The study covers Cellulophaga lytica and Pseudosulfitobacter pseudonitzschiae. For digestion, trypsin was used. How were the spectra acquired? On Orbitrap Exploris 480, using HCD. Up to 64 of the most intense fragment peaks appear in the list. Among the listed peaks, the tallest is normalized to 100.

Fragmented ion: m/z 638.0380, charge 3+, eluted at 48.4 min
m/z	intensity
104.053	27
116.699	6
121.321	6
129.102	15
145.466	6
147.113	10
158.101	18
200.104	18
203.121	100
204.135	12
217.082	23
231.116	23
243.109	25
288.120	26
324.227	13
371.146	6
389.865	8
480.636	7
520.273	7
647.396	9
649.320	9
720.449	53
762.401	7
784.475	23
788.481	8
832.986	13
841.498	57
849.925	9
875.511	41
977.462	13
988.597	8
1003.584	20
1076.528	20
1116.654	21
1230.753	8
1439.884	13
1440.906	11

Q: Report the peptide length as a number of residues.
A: Residues: 18.

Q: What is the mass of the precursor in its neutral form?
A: The expression (m/z − 1.00728) × 3 evaluates to 1911.092 Da.

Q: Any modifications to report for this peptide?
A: No reportable modification.

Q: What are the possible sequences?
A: MVNGAPLIIKLLESTQGK 99%

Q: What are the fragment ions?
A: 147.113 y1, 204.135 y2, 520.273 y5, 649.320 y6, 762.401 y7, 1003.584 y9, 1116.654 y10, 1439.884 y13, 720.449 y13^2, 784.475 y15^2, 841.498 y16^2, 231.116 b2, 129.102 y1-18, 832.986 y16-17^2, 203.121 a2, 217.082 internal ES, 243.109 internal NGA, 324.227 internal PLI, 104.053 immonium M

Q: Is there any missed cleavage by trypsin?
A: Yes: after K10 (1 in all).

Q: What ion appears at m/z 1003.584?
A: The signal at m/z 1003.584 corresponds to y9, namely the last 9 residues (KLLESTQGK), charge 1+.

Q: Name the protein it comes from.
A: Probable alpha-L-glutamate ligase (Celly_1153, F0RFN3, Cellulophaga lytica), residues 300 to 317.

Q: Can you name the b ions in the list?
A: b2.